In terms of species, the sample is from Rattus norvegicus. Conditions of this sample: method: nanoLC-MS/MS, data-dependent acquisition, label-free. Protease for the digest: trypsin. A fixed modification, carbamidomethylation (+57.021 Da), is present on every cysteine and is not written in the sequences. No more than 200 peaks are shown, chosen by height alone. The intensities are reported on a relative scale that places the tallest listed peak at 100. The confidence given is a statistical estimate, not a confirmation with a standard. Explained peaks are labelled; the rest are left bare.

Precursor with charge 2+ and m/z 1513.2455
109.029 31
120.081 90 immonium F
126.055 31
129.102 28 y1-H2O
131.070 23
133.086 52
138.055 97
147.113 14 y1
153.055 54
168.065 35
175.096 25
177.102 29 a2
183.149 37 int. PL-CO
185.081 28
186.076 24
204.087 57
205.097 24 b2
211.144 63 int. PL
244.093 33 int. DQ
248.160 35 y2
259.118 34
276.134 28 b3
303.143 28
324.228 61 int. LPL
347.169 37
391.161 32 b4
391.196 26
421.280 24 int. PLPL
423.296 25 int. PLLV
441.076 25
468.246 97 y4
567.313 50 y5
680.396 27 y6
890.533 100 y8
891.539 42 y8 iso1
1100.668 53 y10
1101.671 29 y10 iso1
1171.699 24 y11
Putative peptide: GFADQFLFEYSSNYGQAPLPLLVGYTK (prob. 0.90)
Modified residues: none
Chemical formula: C144H205N31O41
Monoisotopic mass: 3024.4909 Da
Precursor error: -4.8 ppm
Intensity explained: 61%
Bonds covered: 11 of 26
Protein match: Vitamin D-binding protein (Gc, P04276)
Location: 154-180
Species: Rattus norvegicus
Observed mass: 3024.476 Da
Stretches of unproven order: G1-F2, Q5-Q16, P18-L19, P20-L21, G24-Y25